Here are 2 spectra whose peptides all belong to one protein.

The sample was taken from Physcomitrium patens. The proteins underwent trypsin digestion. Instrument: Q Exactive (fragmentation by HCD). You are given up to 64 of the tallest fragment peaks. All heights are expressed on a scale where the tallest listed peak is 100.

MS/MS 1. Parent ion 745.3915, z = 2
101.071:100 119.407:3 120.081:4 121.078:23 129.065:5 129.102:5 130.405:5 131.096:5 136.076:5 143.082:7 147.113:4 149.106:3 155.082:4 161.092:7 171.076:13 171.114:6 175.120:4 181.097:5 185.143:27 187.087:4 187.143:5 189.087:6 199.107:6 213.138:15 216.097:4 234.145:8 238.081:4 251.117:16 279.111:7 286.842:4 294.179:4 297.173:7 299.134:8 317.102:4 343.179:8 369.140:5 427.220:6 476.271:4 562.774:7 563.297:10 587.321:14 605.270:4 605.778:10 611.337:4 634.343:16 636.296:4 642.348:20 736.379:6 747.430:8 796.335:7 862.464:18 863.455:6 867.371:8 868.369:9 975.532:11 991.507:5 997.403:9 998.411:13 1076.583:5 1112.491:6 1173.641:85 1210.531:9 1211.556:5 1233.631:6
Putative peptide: TSQPTLDLASELSK
Estimated probability: 0.99
Peak assignments:
101.071 100 Imm-Q
119.407 3 none
120.081 4 none
121.078 23 none
129.065 5 none
129.102 5 y1-H2O+
130.405 5 none
131.096 5 none
136.076 5 none
143.082 7 none
147.113 4 y1+
149.106 3 none
155.082 4 none
161.092 7 a2+
171.076 13 b2-H2O+
171.114 6 none
175.120 4 none
181.097 5 none
185.143 27 none
187.087 4 none
187.143 5 none
189.087 6 b2+
199.107 6 none
213.138 15 none
216.097 4 none
234.145 8 y2+
238.081 4 none
251.117 16 none
279.111 7 none
286.842 4 none
294.179 4 none
297.173 7 none
299.134 8 b3-H2O+
317.102 4 none
343.179 8 none
369.140 5 none
427.220 6 internal-PTLD
476.271 4 y4+
562.774 7 none
563.297 10 y5+
587.321 14 y11++
605.270 4 none
605.778 10 none
611.337 4 internal-PTLDLA
634.343 16 y6+
636.296 4 none
642.348 20 y12-H2O++
736.379 6 p-H2O++
747.430 8 y7+
796.335 7 none
862.464 18 y8+
863.455 6 none
867.371 8 none
868.369 9 none
975.532 11 y9+
991.507 5 none
997.403 9 none
998.411 13 none
1076.583 5 y10+
1112.491 6 none
1173.641 85 y11+
1210.531 9 none
1211.556 5 none
1233.631 6 none

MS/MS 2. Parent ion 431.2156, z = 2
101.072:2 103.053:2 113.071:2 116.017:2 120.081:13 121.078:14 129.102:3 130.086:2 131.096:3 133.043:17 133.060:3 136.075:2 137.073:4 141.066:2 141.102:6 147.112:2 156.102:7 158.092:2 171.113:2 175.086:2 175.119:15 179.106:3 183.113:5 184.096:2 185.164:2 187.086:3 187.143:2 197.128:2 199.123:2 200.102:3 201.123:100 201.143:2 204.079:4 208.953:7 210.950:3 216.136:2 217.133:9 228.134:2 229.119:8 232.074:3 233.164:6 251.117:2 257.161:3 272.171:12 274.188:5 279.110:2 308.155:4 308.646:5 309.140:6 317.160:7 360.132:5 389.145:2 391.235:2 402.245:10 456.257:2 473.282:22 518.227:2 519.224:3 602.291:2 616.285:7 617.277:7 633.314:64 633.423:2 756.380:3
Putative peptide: DIC(+57.02)AQVR
Estimated probability: 0.99
Peak assignments:
101.072 2 Imm-Q
103.053 2 none
113.071 2 none
116.017 2 none
120.081 13 none
121.078 14 none
129.102 3 none
130.086 2 none
131.096 3 none
133.043 17 Imm-C(cam)
133.060 3 none
136.075 2 none
137.073 4 none
141.066 2 none
141.102 6 none
147.112 2 none
156.102 7 none
158.092 2 y1-NH3+
171.113 2 none
175.086 2 none
175.119 15 y1+
179.106 3 none
183.113 5 none
184.096 2 none
185.164 2 none
187.086 3 none
187.143 2 none
197.128 2 none
199.123 2 none
200.102 3 internal-AQ
201.123 100 a2+
201.143 2 none
204.079 4 internal-C(+57.02)A-CO
208.953 7 none
210.950 3 none
216.136 2 none
217.133 9 none
228.134 2 internal-QV
229.119 8 b2+
232.074 3 internal-C(+57.02)A
233.164 6 none
251.117 2 none
257.161 3 y2-NH3+
272.171 12 none
274.188 5 y2+
279.110 2 none
308.155 4 none
308.646 5 y5-NH3++
309.140 6 none
317.160 7 y5++
360.132 5 internal-C(+57.02)AQ
389.145 2 b3+
391.235 2 none
402.245 10 y3+
456.257 2 y4-NH3+
473.282 22 y4+
518.227 2 none
519.224 3 none
602.291 2 none
616.285 7 y5-NH3+
617.277 7 none
633.314 64 y5+
633.423 2 none
756.380 3 none

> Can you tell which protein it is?
Uncharacterized protein (LOC112285886, A0A2K1LAP2).

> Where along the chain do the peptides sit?
TSQPTLDLASELSK (120-133), DICAQVR (377-383).

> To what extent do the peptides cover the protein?
4% (21 of 493 residues).